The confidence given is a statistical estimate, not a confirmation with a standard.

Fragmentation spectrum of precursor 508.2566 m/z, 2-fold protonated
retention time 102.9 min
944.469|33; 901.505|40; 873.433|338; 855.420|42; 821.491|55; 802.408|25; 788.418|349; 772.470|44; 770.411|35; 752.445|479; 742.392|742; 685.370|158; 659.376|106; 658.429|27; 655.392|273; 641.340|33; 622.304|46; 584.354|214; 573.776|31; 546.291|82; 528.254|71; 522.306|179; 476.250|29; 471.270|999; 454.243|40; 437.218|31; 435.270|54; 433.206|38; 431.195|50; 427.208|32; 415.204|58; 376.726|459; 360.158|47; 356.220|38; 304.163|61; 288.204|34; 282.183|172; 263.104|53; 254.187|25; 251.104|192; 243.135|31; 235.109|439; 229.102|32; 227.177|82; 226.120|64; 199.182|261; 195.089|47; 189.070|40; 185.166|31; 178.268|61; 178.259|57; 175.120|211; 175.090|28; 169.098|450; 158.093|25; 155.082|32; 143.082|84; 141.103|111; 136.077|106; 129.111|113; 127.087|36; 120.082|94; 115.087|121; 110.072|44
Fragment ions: 115.087 is a2; 120.082 is imm(F); 136.077 is imm(Y); 143.082 is b2; 158.093 is y1-NH3; 175.120 is y1; 288.204 is y2; 435.270 is y3; 437.218 is y7++; 522.306 is y4; 685.370 is y5; 742.392 is y6; 855.420 is y7-H2O; 873.433 is y7; 944.469 is y8
First choice: AAMGYSFLR, probability 99%
PTMs: none | Monoisotopic mass: 1014.4957 Da | Share of listed intensity explained: 27% | Cleavages seen: 8 of 8 | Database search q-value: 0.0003 | Precursor neutral mass: 1014.499 Da
Further peaks fit a co-eluting peptide: LIEIIEER, 2+, precursor 507.80. Ions: 227.177 is b2; 304.163 is y2; 356.220 is b3; 433.206 is y3; 546.291 is y4; 659.376 is y5; 788.418 is y6; 901.505 is y7

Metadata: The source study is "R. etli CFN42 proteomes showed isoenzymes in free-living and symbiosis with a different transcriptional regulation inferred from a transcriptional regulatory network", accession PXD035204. Organism(s): Rhizobium etli CFN 42. Sample details: strain: CFN42; material: bacteroids from root nodules; setting: symbiosis with Phaseolus vulgaris; time: 18 days post-inoculation. Proteolysis: trypsin. Instrument and fragmentation method: LTQ, HCD.